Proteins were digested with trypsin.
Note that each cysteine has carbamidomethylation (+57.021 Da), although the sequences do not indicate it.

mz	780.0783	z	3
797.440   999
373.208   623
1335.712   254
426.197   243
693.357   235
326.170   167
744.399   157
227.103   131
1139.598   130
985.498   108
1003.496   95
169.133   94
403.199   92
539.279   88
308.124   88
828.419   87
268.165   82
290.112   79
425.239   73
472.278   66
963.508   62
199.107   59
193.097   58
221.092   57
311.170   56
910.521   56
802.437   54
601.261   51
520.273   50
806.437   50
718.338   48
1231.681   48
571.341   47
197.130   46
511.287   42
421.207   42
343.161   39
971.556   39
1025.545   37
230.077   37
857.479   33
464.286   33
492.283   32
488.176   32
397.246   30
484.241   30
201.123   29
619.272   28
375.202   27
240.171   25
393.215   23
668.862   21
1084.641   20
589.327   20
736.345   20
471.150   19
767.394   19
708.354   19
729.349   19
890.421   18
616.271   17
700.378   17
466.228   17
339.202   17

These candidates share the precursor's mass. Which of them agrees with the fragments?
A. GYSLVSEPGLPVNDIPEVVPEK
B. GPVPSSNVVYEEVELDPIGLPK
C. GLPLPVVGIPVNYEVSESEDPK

The answer is A.

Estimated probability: 0.99
Fragment ions:
797.440 y7
373.208 y3
1335.712 y12
426.197 internal PVND
326.170 internal DIP
744.399 y14-H2O++
227.103 internal EP
1139.598 y10
985.498 b10-H2O
1003.496 b10
169.133 internal PV-CO
403.199 b4-H2O
539.279 internal PVNDI
308.124 b3
268.165 internal PGL
290.112 b3-H2O
425.239 internal PEVV
472.278 y4
199.107 internal EP-CO
193.097 a2
221.092 b2
311.170 internal PVN
910.521 y8
520.273 b5
718.338 b7-H2O
571.341 y5
197.130 internal PV
421.207 b4
343.161 internal NDI
1025.545 y9
230.077 internal ND
464.286 internal PGLPV
492.283 a5
201.123 internal SL
393.215 a4
736.345 b7
708.354 a7
890.421 b9
700.378 y6